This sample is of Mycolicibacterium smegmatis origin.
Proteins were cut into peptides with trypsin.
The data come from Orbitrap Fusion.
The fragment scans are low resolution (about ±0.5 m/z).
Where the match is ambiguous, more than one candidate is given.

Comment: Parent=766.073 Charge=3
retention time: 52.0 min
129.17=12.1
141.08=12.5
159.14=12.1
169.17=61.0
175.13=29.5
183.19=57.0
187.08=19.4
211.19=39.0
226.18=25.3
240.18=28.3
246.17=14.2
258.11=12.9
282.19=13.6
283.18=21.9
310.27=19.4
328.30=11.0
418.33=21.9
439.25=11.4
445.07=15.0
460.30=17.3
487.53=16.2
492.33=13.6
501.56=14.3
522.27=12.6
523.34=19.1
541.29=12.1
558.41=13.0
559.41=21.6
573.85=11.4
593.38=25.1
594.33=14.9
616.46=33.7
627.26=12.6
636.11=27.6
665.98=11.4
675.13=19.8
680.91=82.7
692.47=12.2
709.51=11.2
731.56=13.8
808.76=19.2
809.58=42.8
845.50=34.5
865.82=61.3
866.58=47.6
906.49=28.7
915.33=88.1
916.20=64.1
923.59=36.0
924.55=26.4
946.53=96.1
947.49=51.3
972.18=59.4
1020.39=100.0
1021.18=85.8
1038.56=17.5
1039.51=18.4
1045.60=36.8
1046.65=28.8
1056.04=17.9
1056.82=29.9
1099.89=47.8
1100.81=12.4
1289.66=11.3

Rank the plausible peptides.
VSAPIVIGRDHLDSGSVASPYR
Est. probability: 99%

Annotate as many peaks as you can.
{"1020.39": "y19^2", "915.33": "y17^2", "865.82": "y16^2", "923.59": "y9", "175.13": "y1", "240.18": "b3-H2O", "636.11": "y12-H2O^2", "924.55": "y9+i", "593.38": "y5", "418.33": "y3-NH3", "187.08": "b2", "1056.04": "y20^2", "1038.56": "y10", "258.11": "b3", "522.27": "y4", "692.47": "y6", "159.14": "a2"}

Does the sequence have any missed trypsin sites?
Number missed: 1, directly after R9.